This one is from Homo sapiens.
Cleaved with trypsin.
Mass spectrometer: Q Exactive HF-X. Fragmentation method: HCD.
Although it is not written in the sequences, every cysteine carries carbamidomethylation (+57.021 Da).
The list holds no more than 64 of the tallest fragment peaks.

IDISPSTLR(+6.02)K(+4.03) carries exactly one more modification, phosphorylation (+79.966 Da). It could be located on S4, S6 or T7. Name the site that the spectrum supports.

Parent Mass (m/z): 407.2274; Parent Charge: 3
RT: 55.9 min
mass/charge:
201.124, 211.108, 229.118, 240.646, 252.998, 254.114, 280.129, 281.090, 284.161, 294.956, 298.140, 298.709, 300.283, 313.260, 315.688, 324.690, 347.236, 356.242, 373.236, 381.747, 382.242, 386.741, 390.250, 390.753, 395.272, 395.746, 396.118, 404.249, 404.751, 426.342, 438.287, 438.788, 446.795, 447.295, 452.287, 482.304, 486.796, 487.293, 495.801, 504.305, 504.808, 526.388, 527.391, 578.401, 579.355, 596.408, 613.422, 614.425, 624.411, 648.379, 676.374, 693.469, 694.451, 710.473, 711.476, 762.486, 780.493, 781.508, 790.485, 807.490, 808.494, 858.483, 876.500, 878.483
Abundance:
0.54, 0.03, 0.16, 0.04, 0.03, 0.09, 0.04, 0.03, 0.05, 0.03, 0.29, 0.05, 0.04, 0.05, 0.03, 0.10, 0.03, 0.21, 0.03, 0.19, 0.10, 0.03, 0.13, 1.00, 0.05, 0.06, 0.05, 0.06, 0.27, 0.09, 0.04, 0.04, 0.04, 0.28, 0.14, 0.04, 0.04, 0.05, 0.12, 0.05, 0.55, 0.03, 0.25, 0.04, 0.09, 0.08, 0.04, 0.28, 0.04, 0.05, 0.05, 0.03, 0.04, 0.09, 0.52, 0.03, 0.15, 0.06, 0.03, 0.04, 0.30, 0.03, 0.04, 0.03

Modification site S4, peptide IDIS(+79.97)PSTLR(+6.02)K(+4.03). The ion evidence from y6(2+) at 356.242, y5 at 614.425 and y6 at 711.476 matches a modified S4 and not a modification on S6. The modification must be on S4, not on T7, to fit y4 at 527.391, y5 at 614.425 and y6 at 711.476.

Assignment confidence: secure
Matched peaks: 201.124 a2, 211.108 b2-H2O, 229.118 b2, 281.090 internal IS(+79.97), 298.709 y5-H2O(2+), 313.260 y2, 347.236 y6-H2O(2+), 356.242 y6(2+), 390.753 y7-H3PO4(2+), 396.118 internal DIS(+79.97), 426.342 y3, 447.295 y8-H3PO4(2+), 504.808 y9-H3PO4(2+), 527.391 y4, 596.408 y5-H2O, 614.425 y5, 693.469 y6-H2O, 694.451 y6-NH3, 711.476 y6, 780.493 y7-H3PO4, 878.483 y7